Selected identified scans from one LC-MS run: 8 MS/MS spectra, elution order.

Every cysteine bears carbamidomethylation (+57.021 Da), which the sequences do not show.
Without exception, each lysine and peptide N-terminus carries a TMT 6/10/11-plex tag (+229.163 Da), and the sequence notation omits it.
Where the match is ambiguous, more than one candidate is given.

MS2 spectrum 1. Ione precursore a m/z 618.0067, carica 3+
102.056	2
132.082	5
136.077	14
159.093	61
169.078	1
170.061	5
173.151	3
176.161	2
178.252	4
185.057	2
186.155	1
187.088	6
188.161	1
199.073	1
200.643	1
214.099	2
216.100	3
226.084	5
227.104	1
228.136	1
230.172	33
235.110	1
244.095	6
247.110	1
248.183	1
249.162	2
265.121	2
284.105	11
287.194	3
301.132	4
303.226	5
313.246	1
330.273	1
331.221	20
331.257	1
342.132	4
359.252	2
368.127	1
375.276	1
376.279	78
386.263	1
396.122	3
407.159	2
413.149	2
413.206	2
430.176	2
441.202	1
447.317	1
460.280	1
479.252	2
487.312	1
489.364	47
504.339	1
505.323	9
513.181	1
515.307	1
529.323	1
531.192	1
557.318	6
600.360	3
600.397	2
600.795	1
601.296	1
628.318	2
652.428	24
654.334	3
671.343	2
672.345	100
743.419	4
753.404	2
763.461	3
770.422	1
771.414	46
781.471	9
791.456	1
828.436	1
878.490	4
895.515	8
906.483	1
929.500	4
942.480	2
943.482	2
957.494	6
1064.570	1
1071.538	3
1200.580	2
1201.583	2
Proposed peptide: TPEDVWNEYLK (almost certain)
Mods: only the fixed ones | Monoisotopic mass: 1850.9820 Da | Taxon: Desulfitobacterium hafniense
Fragment annotation:
| m/z | ion |
|---|---|
| 672.345 | b4 |
| 376.279 | y1 |
| 159.093 | Imm-W |
| 489.364 | y2 |
| 771.414 | b5 |
| 230.172 | whole tag |
| 652.428 | y3 |
| 331.221 | b1 |
| 136.077 | Imm-Y |
| 781.471 | y4 |
| 895.515 | y5 |
| 557.318 | b3 |
| 957.494 | b6 |
| 244.095 | int(NE) |
| 226.084 | int(NE-H2O) |
| 303.226 | a1 |
| 342.132 | int(PED) |
| 743.419 | a5 |
| 301.132 | int(WN) |
| 878.490 | y5-NH3 |
| 929.500 | a6 |
| 1071.538 | b7 |
| 763.461 | y4-H2O |
| 216.100 | int(NE-CO) |
| 654.334 | b4-H2O |
| 1201.583 | b8 isotope |
| 1200.580 | b8 |
| 102.056 | Imm-E |
| 359.252 | y1-NH3 |
| 430.176 | int(WNE) |
| 753.404 | b5-H2O |
| 407.159 | int(NEY) |
| 529.323 | a3 |
| 441.202 | int(PEDV) |
| 227.104 | int(PE) |
| 1064.570 | y6-NH3 |

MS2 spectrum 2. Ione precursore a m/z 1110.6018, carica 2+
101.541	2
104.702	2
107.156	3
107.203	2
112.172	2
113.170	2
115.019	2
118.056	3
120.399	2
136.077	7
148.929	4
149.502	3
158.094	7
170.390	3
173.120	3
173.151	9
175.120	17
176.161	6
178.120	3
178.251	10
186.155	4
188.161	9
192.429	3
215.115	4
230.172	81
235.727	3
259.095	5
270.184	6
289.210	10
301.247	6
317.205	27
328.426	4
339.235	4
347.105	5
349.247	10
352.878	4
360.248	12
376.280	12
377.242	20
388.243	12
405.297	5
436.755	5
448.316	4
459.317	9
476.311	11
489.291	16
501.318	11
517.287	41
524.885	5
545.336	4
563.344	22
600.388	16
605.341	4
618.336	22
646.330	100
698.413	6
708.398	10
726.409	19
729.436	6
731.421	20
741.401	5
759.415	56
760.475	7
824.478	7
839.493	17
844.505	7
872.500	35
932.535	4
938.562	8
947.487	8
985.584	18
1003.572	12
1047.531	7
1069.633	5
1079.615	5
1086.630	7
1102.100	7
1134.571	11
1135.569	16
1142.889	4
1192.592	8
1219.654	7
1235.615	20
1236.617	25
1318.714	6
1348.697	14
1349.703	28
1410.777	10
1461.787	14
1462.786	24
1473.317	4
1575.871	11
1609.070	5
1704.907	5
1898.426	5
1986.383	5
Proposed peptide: SAEEIILTSTGCEVLGVGR (almost certain)
Mods: only the fixed ones | Monoisotopic mass: 2219.1670 Da | Taxon: Desulfitobacterium hafniense
Fragment annotation:
| m/z | ion |
|---|---|
| 646.330 | b4 |
| 230.172 | whole tag |
| 759.415 | b5 |
| 517.287 | b3 |
| 872.500 | b6 |
| 317.205 | b1 |
| 1236.617 | y12 isotope |
| 1462.786 | y14 isotope |
| 618.336 | a4 |
| 1235.615 | y12 |
| 731.421 | a5 |
| 985.584 | b7 |
| 175.120 | y1 |
| 489.291 | a3 |
| 600.388 | y6 |
| 1348.697 | y13 |
| 1461.787 | y14 |
| 388.243 | b2 |
| 360.248 | a2 |
| 1134.571 | y11 |
| 501.318 | y5 |
| 289.210 | a1 |
| 844.505 | a6 |
| 158.094 | y1-NH3 |
| 1047.531 | y10 |
| 1086.630 | b8 |
| 729.436 | y7 |
| 270.184 | int(VLG) |
| 259.095 | int(EE) |
| 741.401 | b5-H2O |
| 347.105 | int(GCE) |
| 215.115 | y2-NH3 |

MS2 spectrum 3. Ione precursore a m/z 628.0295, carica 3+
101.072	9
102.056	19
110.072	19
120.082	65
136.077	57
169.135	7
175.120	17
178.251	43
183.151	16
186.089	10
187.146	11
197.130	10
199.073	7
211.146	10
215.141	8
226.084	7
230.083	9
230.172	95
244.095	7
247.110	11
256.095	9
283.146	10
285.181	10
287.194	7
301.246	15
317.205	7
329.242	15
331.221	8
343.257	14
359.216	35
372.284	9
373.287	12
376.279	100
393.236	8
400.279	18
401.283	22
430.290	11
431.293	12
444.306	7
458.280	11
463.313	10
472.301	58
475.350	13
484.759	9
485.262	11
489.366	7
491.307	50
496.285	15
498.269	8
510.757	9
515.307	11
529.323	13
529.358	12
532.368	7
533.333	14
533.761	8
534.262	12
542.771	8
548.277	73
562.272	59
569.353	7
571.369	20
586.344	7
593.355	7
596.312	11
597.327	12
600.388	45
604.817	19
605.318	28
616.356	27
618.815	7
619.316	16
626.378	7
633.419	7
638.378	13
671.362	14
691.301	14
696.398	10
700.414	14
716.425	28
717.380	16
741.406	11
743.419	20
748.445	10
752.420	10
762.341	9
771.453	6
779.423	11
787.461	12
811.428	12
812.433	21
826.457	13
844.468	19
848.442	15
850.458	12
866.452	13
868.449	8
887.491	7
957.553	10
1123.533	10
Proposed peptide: VAEVDTLLADYSK (almost certain)
Mods: only the fixed ones | Monoisotopic mass: 1881.0501 Da | Taxon: Desulfitobacterium hafniense
Fragment annotation:
| m/z | ion |
|---|---|
| 376.279 | y1 |
| 230.172 | whole tag |
| 136.077 | Imm-Y |
| 743.419 | b5 |
| 102.056 | Imm-E |
| 844.468 | b6 |
| 400.279 | b2 |
| 301.246 | a1 |
| 329.242 | b1 |
| 529.323 | b3 |
| 826.457 | b6-H2O |
| 741.406 | y4 |
| 463.313 | y2 |
| 957.553 | b7 |
| 372.284 | a2 |
| 626.378 | y3 |

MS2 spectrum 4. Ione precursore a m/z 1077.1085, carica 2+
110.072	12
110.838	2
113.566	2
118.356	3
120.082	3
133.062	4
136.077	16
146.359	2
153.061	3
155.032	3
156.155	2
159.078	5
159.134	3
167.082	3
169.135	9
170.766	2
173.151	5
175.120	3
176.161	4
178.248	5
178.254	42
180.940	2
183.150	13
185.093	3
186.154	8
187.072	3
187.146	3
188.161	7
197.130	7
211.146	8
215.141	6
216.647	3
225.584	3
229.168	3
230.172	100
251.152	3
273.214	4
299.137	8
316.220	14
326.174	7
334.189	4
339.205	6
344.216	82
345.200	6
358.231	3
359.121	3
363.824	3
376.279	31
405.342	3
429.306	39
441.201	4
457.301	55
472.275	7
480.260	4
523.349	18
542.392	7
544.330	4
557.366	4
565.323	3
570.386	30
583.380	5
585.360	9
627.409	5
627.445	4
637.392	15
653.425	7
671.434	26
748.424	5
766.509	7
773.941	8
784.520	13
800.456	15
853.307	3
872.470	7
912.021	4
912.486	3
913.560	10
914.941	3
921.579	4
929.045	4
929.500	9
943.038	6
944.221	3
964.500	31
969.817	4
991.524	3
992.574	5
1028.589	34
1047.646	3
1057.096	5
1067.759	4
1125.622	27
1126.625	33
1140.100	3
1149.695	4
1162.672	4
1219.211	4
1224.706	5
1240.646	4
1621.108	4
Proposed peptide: NIITLEDPVEYNFK (almost certain)
Mods: only the fixed ones | Monoisotopic mass: 2152.1822 Da | Taxon: Desulfitobacterium hafniense
Fragment annotation:
| m/z | ion |
|---|---|
| 230.172 | whole tag |
| 344.216 | b1 |
| 457.301 | b2 |
| 429.306 | a2 |
| 1028.589 | b7 |
| 376.279 | y1 |
| 570.386 | b3 |
| 671.434 | b4 |
| 523.349 | y2 |
| 136.077 | Imm-Y |
| 800.456 | y4 |
| 637.392 | y3 |
| 316.220 | a1 |
| 784.520 | b5 |
| 913.560 | b6 |
| 169.135 | int(PV-CO) |
| 929.500 | y5 |
| 542.392 | a3 |
| 766.509 | b5-H2O |
| 197.130 | int(PV) |
| 653.425 | b4-H2O |
| 326.174 | int(PVE) |
| 215.141 | int(IT) |
| 1224.706 | b9 |
| 441.201 | int(EDPV) |
| 1240.646 | y8 |
| 187.146 | int(IT-CO) |
| 120.082 | Imm-F |

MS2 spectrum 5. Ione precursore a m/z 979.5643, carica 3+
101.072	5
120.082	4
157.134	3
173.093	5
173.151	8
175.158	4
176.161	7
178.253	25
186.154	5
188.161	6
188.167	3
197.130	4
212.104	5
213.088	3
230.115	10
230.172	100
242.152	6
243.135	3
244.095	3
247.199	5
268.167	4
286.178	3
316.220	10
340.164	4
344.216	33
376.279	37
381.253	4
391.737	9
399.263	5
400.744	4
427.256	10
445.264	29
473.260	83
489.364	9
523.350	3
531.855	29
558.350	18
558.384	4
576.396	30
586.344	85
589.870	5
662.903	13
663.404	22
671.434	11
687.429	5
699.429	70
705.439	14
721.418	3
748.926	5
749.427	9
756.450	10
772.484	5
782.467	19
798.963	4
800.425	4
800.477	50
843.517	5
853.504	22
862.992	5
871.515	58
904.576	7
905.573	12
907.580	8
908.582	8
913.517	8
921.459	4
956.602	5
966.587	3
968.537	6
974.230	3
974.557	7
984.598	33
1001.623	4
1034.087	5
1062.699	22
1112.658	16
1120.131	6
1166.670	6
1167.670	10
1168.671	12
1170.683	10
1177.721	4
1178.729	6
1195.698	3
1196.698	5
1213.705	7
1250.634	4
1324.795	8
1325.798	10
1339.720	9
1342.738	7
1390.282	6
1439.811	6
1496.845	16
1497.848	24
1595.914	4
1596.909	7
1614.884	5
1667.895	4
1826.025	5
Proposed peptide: NELLTALQTQVGDFDKESLK (almost certain)
Mods: only the fixed ones | Monoisotopic mass: 2935.6475 Da | Taxon: Desulfitobacterium hafniense
Fragment annotation:
| m/z | ion |
|---|---|
| 230.172 | whole tag |
| 586.344 | b3 |
| 473.260 | b2 |
| 699.429 | b4 |
| 871.515 | b6 |
| 800.477 | b5 |
| 376.279 | y1 |
| 344.216 | b1 |
| 984.598 | b7 |
| 576.396 | y3 |
| 531.855 | y5²⁺ |
| 445.264 | a2 |
| 1497.848 | b12 |
| 853.504 | b6-H2O |
| 1062.699 | y5 |
| 782.467 | b5-H2O |
| 558.350 | a3 |
| 1112.658 | b8 |
| 1496.845 | y9 |
| 705.439 | y4 |
| 662.903 | y7²⁺ |
| 671.434 | a4 |
| 1325.798 | y7 isotope |
| 230.115 | int(QT) |
| 316.220 | a1 |
| 749.427 | y9²⁺ isotope |
| 489.364 | y2 |
| 1324.795 | y7 |
| 1596.909 | y10 isotope |
| 1213.705 | b9 |
| 242.152 | int(LQ) |
| 1439.811 | y8 |
| 1178.729 | y6 isotope |
| 968.537 | y13-NH3²⁺ |
| 956.602 | a7 |
| 212.104 | int(QT-H2O) |
| 843.517 | a6 |
| 748.926 | y9²⁺ |
| 687.429 | y4-H2O |
| 399.263 | int(LLTA) |
| 101.072 | Imm-Q |
| 173.093 | int(TA) |
| 772.484 | a5 |
| 1196.698 | b9-H2O isotope |
| 120.082 | Imm-F |
| 1177.721 | y6 |
| 1595.914 | y10 |
| 268.167 | int(LTA-H2O) |
| 558.384 | y3-H2O |
| 286.178 | int(LTA) |
| 243.135 | int(EL) |
| 1195.698 | b9-H2O |
| 966.587 | b7-H2O |

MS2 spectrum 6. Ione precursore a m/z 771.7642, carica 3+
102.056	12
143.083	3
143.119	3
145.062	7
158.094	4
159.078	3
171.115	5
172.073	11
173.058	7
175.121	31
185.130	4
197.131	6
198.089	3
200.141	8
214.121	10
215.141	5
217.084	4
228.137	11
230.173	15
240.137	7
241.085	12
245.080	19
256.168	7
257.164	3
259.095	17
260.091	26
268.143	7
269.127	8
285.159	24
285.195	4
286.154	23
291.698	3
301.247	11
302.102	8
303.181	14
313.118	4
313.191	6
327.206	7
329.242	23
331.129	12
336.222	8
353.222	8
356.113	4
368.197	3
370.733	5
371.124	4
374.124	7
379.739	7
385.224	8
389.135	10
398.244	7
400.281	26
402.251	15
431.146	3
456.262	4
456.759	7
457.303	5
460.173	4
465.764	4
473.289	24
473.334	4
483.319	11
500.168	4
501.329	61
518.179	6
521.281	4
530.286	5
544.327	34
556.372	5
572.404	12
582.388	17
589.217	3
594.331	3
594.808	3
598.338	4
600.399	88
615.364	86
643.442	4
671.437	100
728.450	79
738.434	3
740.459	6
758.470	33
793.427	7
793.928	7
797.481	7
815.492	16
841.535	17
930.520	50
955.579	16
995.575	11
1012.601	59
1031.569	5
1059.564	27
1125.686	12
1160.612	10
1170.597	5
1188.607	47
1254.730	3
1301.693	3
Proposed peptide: VATVASGDEEIGNLIAAAVQR (almost certain)
Mods: only the fixed ones | Monoisotopic mass: 2312.2539 Da | Taxon: Desulfitobacterium hafniense
Fragment annotation:
| m/z | ion |
|---|---|
| 671.437 | b5 |
| 600.399 | b4 |
| 615.364 | y6 |
| 728.450 | y7 |
| 501.329 | b3 |
| 1012.601 | y10 |
| 930.520 | b8 |
| 1188.607 | b10 |
| 544.327 | y5 |
| 758.470 | b6 |
| 175.121 | y1 |
| 1059.564 | b9 |
| 260.091 | int(SGD) |
| 400.281 | b2 |
| 473.289 | y4 |
| 285.159 | int(IGN) |
| 329.242 | b1 |
| 286.154 | y2-NH3 |
| 245.080 | int(DE) |
| 841.535 | y8 |
| 259.095 | int(EE) |
| 582.388 | b4-H2O |
| 955.579 | y9 |
| 815.492 | b7 |
| 230.173 | whole tag |
| 402.251 | y3 |
| 303.181 | y2 |
| 1125.686 | y11 |
| 241.085 | int(EE-H2O) |
| 572.404 | a4 |
| 331.129 | int(ASGD) |
| 102.056 | Imm-E |
| 995.575 | y10-NH3 |
| 172.073 | int(GN) |
| 228.137 | int(NL) |
| 301.247 | a1 |
| 483.319 | b3-H2O |
| 389.135 | int(SGDE) |
| 214.121 | int(AAA) |
| 1160.612 | a10 |
| 302.102 | int(GDE) |
| 200.141 | int(NL-CO) |
| 385.224 | y3-NH3 |
| 256.168 | int(IAA) |
| 327.206 | int(IAAA) |
| 145.062 | int(SG) |
| 797.481 | b7-H2O |
| 173.058 | int(GD) |
| 398.244 | int(IGNL) |
| 374.124 | int(DEE) |
| 313.191 | int(AAAV) |
| 740.459 | b6-H2O |
| 1170.597 | b10-H2O |
| 1031.569 | a9 |
| 171.115 | int(VA) |
| 356.113 | int(DEE-H2O) |
| 473.334 | a3 |
| 217.084 | int(DE-CO) |
| 158.094 | y1-NH3 |
| 643.442 | a5 |
| 598.338 | y6-NH3 |
| 185.130 | int(IA) |
| 456.262 | y4-NH3 |
| 431.146 | int(GDEE) |
| 143.119 | int(VA-CO) |
| 1254.730 | y12 |
| 143.083 | int(AA) |
| 1301.693 | b11 |
| 159.078 | int(AS) |

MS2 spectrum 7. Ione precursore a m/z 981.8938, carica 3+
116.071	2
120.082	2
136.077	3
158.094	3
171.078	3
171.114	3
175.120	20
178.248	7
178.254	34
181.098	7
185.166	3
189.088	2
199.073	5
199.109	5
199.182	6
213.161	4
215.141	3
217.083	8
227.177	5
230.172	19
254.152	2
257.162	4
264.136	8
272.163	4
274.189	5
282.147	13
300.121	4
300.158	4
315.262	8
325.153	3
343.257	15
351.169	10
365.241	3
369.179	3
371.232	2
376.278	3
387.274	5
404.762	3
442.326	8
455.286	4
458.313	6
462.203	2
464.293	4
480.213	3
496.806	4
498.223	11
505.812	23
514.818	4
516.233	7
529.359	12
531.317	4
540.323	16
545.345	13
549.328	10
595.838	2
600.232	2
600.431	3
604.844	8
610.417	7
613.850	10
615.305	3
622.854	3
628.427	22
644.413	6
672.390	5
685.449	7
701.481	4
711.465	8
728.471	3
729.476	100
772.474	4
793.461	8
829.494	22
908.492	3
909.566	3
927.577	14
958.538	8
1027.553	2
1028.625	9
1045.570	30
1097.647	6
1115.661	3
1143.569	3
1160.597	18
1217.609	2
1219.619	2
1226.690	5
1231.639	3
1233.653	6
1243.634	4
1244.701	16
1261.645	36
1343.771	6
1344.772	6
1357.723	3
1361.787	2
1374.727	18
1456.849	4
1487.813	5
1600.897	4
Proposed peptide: IVSVTPTTSEVLLITDSEGQVSALVR (almost certain)
Mods: only the fixed ones | Monoisotopic mass: 2942.6379 Da | Taxon: Desulfitobacterium hafniense
Fragment annotation:
| m/z | ion |
|---|---|
| 729.476 | b5 |
| 1261.645 | y12 |
| 1045.570 | y10 |
| 628.427 | b4 |
| 829.494 | y8 |
| 175.120 | y1 |
| 230.172 | whole tag |
| 1374.727 | y13 |
| 1160.597 | y11 |
| 1244.701 | b10 |
| 343.257 | b1 |
| 927.577 | b7 |
| 545.345 | y5 |
| 282.147 | int(TPT-H2O) |
| 529.359 | b3 |
| 1028.625 | b8 |
| 315.262 | a1 |
| 442.326 | b2 |
| 958.538 | y9 |
| 711.465 | b5-H2O |
| 217.083 | int(SE) |
| 610.417 | b4-H2O |
| 181.098 | int(TP-H2O) |
| 516.233 | int(PTTSE) |
| 199.182 | int(LL-CO) |
| 644.413 | y6 |
| 1344.772 | b11 isotope |
| 1097.647 | b9-H2O |
| 1343.771 | b11 |
| 458.313 | y4 |
| 1487.813 | y14 |
| 199.073 | int(SE-H2O) |
| 274.189 | y2 |
| 199.109 | int(TP) |
| 387.274 | y3 |
| 227.177 | int(LL) |
| 1226.690 | b10-H2O |
| 300.158 | int(TPT) |
| 257.162 | y2-NH3 |
| 455.286 | int(EVLL) |
| 701.481 | a5 |
| 1600.897 | y15 |
| 772.474 | y7 |
| 1243.634 | y12-H2O |
| 213.161 | int(VL) |
| 1456.849 | b12 |
| 272.163 | int(SAL) |
| 615.305 | int(PTTSEV) |
| 1115.661 | b9 |
| 171.078 | int(TS-H2O) |
| 215.141 | int(IT) |
| 600.431 | a4 |
| 158.094 | y1-NH3 |
| 171.114 | int(TP-CO) |
| 185.166 | int(VL-CO) |
| 909.566 | b7-H2O |
| 1143.569 | y11-NH3 |
| 1027.553 | y10-H2O |
| 254.152 | int(SAL-H2O) |
| 189.088 | int(TS) |
| 371.232 | int(VSAL) |

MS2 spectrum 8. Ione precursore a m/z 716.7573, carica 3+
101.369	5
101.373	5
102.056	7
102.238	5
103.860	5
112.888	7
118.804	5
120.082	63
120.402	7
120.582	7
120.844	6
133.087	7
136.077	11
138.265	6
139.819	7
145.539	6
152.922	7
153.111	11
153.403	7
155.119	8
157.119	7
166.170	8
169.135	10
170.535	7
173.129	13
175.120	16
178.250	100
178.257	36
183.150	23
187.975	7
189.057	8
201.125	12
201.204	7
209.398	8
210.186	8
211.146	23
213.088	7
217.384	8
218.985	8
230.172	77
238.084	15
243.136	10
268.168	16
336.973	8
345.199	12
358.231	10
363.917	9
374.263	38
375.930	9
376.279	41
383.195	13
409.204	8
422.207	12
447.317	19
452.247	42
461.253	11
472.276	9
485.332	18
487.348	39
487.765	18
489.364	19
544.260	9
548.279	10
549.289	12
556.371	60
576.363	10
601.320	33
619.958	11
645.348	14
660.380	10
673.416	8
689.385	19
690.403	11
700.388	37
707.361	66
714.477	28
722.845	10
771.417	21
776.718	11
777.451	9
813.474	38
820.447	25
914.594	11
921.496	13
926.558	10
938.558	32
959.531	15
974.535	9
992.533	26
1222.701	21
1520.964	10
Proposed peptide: GGQEVLLPIIQPAELWR (highly likely)
Mods: only the fixed ones | Monoisotopic mass: 2147.2306 Da | Taxon: Desulfitobacterium hafniense
Fragment annotation:
| m/z | ion |
|---|---|
| 230.172 | whole tag |
| 813.474 | b6 |
| 700.388 | b5 |
| 601.320 | b4 |
| 771.417 | y6 |
| 1222.701 | y10 |
| 175.120 | y1 |
| 926.558 | b7 |
| 472.276 | b3 |
| 102.056 | Imm-E |

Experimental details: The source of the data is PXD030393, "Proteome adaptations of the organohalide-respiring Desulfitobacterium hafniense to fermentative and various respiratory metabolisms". The specimen is from Desulfitobacterium hafniense DCB-2. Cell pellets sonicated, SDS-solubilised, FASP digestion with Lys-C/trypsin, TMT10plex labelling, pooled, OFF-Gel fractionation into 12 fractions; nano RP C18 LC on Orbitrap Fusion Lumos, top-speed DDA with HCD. The digestion used trypsin. Peptides were fragmented with HCD and the spectra were recorded on Orbitrap Fusion Lumos.